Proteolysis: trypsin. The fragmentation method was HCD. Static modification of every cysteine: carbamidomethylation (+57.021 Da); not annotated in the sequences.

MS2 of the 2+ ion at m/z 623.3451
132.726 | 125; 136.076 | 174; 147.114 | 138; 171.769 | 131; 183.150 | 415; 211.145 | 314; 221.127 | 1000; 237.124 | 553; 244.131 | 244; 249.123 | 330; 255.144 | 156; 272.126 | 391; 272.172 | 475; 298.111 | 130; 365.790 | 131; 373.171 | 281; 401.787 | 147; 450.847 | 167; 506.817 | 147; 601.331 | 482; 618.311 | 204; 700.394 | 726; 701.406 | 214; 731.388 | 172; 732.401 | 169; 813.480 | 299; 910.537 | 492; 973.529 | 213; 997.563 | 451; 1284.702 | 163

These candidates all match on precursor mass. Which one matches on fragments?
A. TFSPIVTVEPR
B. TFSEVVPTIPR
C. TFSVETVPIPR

A
Number of matched b and y ions: 7 for A, 4 for B and 4 for C.

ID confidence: 99%
Assignments:
| m/z | ion |
|---|---|
| 183.15 | int PI-CO |
| 211.15 | int PI |
| 221.13 | a2 |
| 249.12 | b2 |
| 255.14 | y2-NH3 |
| 272.17 | y2 |
| 601.33 | y5 |
| 700.39 | y6 |
| 813.48 | y7 |
| 910.54 | y8 |
| 997.56 | y9 |